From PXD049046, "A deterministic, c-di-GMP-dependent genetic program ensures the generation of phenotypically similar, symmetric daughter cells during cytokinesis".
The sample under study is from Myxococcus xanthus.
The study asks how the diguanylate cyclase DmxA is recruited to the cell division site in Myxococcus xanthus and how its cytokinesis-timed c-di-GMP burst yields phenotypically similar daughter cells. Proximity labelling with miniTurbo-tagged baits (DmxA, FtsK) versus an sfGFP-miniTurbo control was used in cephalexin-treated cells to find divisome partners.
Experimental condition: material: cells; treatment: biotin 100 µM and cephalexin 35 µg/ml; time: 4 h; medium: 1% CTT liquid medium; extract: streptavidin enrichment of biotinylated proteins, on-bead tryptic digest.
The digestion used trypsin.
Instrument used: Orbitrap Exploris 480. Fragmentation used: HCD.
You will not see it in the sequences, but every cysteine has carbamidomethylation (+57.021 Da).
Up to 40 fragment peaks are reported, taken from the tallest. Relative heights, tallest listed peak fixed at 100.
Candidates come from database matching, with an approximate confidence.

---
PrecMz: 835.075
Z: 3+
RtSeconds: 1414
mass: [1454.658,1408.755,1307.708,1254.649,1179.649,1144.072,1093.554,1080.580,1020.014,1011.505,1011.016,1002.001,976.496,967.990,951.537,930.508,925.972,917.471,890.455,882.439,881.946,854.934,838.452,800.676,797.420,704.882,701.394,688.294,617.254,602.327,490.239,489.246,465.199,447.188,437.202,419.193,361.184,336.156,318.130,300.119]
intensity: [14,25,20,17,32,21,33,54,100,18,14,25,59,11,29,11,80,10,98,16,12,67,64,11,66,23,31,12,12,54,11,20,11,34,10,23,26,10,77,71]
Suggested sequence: SETFSTAADGQTQVEIHVLQGER
Probability correct: 99%
Chemical formula: C105H167N31O40
Monoisotopic mass: 2502.1987 Da
Share of listed intensity explained: 88%
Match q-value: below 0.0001
Protein's organism: Myxococcus xanthus
Observed mass: 2502.203 Da
Order taken from the database: S1-E2, G10-Q11, G21-R23
Peak labels: b3-H2O 300.119 | b3 318.130 | internal TFS 336.156 | y3 361.184 | a4 437.202 | b4-H2O 447.188 | b4 465.199 | y4 489.246 | y5 602.327 | y6 701.394 | y12^2+ 704.882 | y14^2+ 797.420 | y7 838.452 | y15^2+ 854.934 | y16-NH3^2+ 881.946 | y16^2+ 890.455 | y17^2+ 925.972 | y8 951.537 | y18-NH3^2+ 967.990 | y18^2+ 976.496 | y19-H2O^2+ 1011.016 | y19-NH3^2+ 1011.505 | y19^2+ 1020.014 | y9 1080.580 | y20^2+ 1093.554 | y21^2+ 1144.072 | y10 1179.649 | y11 1307.708 | y12 1408.755